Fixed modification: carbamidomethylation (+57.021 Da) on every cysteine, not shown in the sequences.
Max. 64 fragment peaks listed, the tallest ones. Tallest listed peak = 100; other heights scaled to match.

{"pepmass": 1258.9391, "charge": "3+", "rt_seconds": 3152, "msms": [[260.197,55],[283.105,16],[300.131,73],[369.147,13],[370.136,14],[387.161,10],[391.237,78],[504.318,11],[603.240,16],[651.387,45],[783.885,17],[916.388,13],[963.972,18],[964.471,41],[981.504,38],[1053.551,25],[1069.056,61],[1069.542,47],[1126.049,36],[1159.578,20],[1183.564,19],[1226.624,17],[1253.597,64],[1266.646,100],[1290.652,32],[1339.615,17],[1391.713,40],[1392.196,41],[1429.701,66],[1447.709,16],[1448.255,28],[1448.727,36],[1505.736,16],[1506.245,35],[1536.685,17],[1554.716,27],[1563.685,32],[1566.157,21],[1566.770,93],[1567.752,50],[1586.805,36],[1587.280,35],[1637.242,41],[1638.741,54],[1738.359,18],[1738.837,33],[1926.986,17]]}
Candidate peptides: {"NNASTDYDLSDKSINPLGGFVHYGEVTNDFIMLK": 0.90}
Elemental formula: C167H252N42O56S
Calculated mass: 3773.7883 Da
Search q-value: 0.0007
Residues whose order the peaks leave open: N1-A3, T5-D6, Y7-I14, P16-L17, G18-V21, G24-V26, T27-D29, L33-K34
Peak assignments: y2 (260.197); y3 (391.237); y4 (504.318); y5 (651.387); y8 (981.504); y11 (1266.646); y12 (1429.701); y13 (1566.770); y13²⁺ (783.885); y17²⁺ (963.972); y19²⁺ (1069.056); y20²⁺ (1126.049); y28²⁺ (1586.805); y31²⁺ (1738.359); b3 (300.131); b4 (387.161); b6 (603.240); b15 (1638.741); y8-NH3 (964.471); b3-NH3 (283.105); b4-H2O (369.147); b4-NH3 (370.136); b25-NH3²⁺ (1339.615)

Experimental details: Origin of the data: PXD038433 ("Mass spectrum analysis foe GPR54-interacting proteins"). Taxonomy: Mus musculus. Sample details: strain: RAW264.7; material: macrophage cell line whole-cell lysate; time: 20 minutes; extract: anti-Gpr54 immunoprecipitation, on-bead tryptic digest. The peptides result from digestion with trypsin. Setup: Q Exactive, HCD.